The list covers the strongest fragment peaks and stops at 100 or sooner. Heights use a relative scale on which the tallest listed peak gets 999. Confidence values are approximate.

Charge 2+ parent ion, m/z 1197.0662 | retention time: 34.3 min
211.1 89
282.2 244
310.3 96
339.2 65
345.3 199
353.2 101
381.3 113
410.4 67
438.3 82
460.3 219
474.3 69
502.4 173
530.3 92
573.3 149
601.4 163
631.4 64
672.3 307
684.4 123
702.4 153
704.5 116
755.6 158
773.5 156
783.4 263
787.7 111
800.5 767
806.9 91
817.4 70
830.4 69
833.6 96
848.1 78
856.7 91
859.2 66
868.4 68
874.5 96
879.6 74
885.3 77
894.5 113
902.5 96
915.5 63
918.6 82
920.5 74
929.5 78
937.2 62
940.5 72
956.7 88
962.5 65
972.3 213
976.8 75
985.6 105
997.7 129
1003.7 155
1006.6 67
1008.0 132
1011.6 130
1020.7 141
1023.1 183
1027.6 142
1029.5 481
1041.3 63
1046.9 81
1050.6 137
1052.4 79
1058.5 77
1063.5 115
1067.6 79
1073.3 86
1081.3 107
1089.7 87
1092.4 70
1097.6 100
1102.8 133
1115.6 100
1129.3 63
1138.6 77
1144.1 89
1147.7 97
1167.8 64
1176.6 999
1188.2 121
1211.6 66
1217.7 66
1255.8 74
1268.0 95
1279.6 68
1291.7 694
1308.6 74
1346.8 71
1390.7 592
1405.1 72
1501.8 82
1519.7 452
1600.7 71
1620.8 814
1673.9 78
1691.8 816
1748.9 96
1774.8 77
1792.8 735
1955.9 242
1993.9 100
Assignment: APLVGYTATEVDFGGDQPDDVAR
Confidence: confident
Modifications: none
Monoisotopic mass: 2392.1183 Da
Mass error: -0.2 ppm
Bonds covered: 16 of 22
Measured neutral mass: 2392.118 Da
Order taken from the database: A1-L3, P18-D19, V21-R23
Peak annotations: b3 at 282.2, y3 at 345.3, b4 at 381.3, a5 at 410.4, b5 at 438.3, y4 at 460.3, a6 at 573.3, b6 at 601.4, y6 at 672.3, b7-H2O at 684.4, b7 at 702.4, b8 at 773.5, y7-NH3 at 783.4, y7 at 800.5, b9 at 874.5, y8 at 915.5, b10-H2O at 985.6, b10 at 1003.7, y10 at 1029.5, b11 at 1102.8, y11 at 1176.6, precursor-H2O^2 at 1188.2, b12 at 1217.7, y12 at 1291.7, b13-H2O at 1346.8, y13 at 1390.7, y14-H2O at 1501.8, y14 at 1519.7, y15 at 1620.8, y16-H2O at 1673.9, y16 at 1691.8, y17-H2O at 1774.8, y17 at 1792.8, y18 at 1955.9

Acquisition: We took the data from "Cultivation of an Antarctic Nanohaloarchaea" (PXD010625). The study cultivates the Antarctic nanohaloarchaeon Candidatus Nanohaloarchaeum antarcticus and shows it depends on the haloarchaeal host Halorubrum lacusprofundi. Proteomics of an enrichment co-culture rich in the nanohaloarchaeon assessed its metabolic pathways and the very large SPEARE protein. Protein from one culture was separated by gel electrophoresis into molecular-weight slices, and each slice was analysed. Recorded for this sample: run type: fraction series; organism: Candidatus Nanohaloarchaeum antarcticus with Halorubrum lacusprofundi (enrichment co-culture); material: cells (whole cell protein extract); extract: SDS-PAGE gel slice, in-gel trypsin digest; fraction: gel slice 95-175 kDa. Digestion: trypsin. Acquired on Orbitrap Fusion Lumos. Low-resolution MS/MS; allow 0.5 m/z on fragment masses.